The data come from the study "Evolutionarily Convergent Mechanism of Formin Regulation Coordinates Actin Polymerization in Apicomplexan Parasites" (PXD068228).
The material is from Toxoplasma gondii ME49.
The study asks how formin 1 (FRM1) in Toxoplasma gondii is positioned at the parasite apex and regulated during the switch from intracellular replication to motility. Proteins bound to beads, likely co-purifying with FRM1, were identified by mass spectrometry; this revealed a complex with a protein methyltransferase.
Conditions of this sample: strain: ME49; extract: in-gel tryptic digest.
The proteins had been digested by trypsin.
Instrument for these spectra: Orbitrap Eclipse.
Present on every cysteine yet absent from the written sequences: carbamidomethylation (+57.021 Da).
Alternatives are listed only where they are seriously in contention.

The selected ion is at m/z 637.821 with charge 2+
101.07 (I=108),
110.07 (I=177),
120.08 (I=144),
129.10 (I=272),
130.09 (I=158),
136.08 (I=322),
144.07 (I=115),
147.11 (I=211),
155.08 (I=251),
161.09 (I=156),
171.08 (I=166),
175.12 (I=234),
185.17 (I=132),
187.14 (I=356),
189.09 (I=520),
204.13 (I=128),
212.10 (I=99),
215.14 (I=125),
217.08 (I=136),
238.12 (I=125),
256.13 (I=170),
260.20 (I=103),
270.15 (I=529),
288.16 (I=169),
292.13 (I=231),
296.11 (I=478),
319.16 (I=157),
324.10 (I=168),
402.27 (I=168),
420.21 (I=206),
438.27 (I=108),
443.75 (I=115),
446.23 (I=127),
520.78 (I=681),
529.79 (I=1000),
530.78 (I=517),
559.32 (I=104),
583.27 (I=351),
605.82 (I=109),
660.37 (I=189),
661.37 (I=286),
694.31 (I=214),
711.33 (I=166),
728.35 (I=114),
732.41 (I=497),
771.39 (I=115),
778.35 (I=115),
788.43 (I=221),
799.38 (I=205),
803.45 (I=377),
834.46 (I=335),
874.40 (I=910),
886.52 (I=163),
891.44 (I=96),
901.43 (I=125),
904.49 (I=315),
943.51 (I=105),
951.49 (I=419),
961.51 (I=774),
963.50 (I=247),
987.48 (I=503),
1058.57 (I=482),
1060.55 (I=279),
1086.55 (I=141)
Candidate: DTPGTAACVAALK
Confidence: highly likely
Runners-up: n/a
Modified residues: only the fixed ones; Bonds covered: 9 of 12; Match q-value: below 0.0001; From protein: FPL domain-containing protein (TGME49_313590, S8ERD1); Location: 296-308; Protein's organism: Toxoplasma gondii
Fragment ions: 129.10 is y1-H2O, 130.09 is y1-NH3, 147.11 is y1, 189.09 is a2, 217.08 is b2, 238.12 is int TPG-H2O, 256.13 is int TPG, 260.20 is y2, 402.27 is y4, 443.75 is y9-H2O(2+), 520.78 is y11-H2O(2+), 529.79 is y11(2+), 661.37 is y6, 732.41 is y7, 803.45 is y8, 904.49 is y9, 943.51 is y10-H2O, 961.51 is y10, 1058.57 is y11